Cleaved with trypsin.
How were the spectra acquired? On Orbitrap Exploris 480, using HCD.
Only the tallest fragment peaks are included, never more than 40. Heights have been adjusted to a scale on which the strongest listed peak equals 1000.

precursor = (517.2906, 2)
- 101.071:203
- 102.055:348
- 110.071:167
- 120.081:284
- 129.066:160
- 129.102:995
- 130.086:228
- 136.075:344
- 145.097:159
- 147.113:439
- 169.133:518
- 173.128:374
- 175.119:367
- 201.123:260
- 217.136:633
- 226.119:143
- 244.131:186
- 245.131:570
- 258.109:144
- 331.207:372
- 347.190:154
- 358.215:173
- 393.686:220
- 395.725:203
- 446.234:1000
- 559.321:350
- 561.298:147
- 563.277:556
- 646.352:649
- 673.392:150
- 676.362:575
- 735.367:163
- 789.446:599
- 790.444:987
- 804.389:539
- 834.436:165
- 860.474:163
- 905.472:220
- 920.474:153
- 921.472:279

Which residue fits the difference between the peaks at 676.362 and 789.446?
gap=113.084; residue=leucine or isoleucine (L/I); residue mass=113.084

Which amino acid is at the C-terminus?
Lysine, i.e. K.

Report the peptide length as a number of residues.
It contains 11 residues.

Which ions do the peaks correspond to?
{"y1 +K": 147.113, "y7": 563.277, "y8 +L": 676.362, "y9 +I": 789.446, "b2 +IM": 245.131, "b3 +I": 358.215, "y1-H2O": 129.102, "y1-NH3": 130.086, "a2": 217.136}

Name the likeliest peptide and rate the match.
IMILGASGSGK
P(correct): 99%

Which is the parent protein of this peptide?
C4-dicarboxylate transport transcriptional regulatory protein DctD (ntrX, Q1MGZ3, Rhizobium johnstonii), residues 166 to 176 (not unique: other genes encoding it, 11).

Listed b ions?
b2 and b3.